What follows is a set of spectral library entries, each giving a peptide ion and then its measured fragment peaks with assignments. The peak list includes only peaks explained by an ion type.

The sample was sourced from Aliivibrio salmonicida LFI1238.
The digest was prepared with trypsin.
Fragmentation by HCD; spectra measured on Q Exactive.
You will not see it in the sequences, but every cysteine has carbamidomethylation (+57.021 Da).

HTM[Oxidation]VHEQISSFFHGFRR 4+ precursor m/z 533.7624
m/z=158.092, ab=93, annotation=y1-NH3 | m/z=175.119, ab=745, annotation=y1 | m/z=239.113, ab=321, annotation=b2 | m/z=311.642, ab=264, annotation=b5(2+) | m/z=336.688, ab=114, annotation=y5(2+)
m/z=376.161, ab=141, annotation=b6(2+) | m/z=421.219, ab=178, annotation=b4-CH4SO | m/z=431.185, ab=194, annotation=b7-H2O(2+) | m/z=440.191, ab=203, annotation=b7(2+) | m/z=457.222, ab=128, annotation=a4
m/z=485.216, ab=150, annotation=b4 | m/z=498.255, ab=96, annotation=internal-HGFR | m/z=517.762, ab=211, annotation=precursor-CH4SO(4+) | m/z=518.013, ab=258, annotation=precursor-CH4SO(4+) iso1 | m/z=518.284, ab=191, annotation=y4-NH3
m/z=527.271, ab=220, annotation=y8(2+) | m/z=529.256, ab=153, annotation=precursor-H2O(4+) | m/z=529.509, ab=197, annotation=precursor-NH3(4+) | m/z=549.942, ab=304, annotation=y13(3+) | m/z=561.783, ab=95, annotation=y9-H2O(2+)
m/z=562.277, ab=134, annotation=y9-NH3(2+) | m/z=570.788, ab=999, annotation=y9(2+) | m/z=618.821, ab=120, annotation=y10-NH3(2+) | m/z=627.330, ab=602, annotation=y10(2+) | m/z=655.342, ab=142, annotation=y5-NH3
m/z=682.848, ab=320, annotation=y11-NH3(2+) | m/z=691.359, ab=368, annotation=y11(2+) | m/z=691.861, ab=414, annotation=y11(2+) iso1 | m/z=746.875, ab=130, annotation=y12-H2O(2+) | m/z=747.372, ab=138, annotation=y12-NH3(2+)
m/z=755.880, ab=547, annotation=y12(2+) | m/z=756.382, ab=576, annotation=y12(2+) iso1 | m/z=824.409, ab=168, annotation=y13(2+) | m/z=824.912, ab=192, annotation=y13(2+) iso1
Probability correct: 0.99